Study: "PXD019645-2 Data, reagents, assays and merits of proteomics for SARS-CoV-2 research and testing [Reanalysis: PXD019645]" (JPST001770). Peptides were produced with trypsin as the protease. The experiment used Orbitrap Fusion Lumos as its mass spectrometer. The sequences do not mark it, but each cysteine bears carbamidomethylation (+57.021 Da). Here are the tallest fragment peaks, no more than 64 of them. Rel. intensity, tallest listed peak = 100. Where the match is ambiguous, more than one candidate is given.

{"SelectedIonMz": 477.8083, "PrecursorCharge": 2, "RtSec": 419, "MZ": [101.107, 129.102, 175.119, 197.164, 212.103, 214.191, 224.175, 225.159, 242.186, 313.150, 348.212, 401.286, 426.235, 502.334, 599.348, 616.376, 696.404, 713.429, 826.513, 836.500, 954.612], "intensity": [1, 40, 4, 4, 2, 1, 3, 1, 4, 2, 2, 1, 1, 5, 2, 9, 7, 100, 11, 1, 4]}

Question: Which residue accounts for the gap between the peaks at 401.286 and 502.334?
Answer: Observed difference: 101.048. Matching residue: threonine (T). Residue mass: 101.048.

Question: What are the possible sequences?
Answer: KLPNTLLR (confidence 99%)

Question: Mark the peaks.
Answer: y1 (175.119) | y3 (401.286) | y4 (502.334) | y5 (616.376) | y6 (713.429) | y7 (826.513) | b2 (242.186) | y5-NH3 (599.348) | y6-NH3 (696.404) | y6-H2O^2+ (348.212) | b2-H2O (224.175) | b2-NH3 (225.159) | a1 (101.107) | a2 (214.191) | parent (954.612) | int. PN (212.103) | int. PNT (313.150) | int. LPNT (426.235)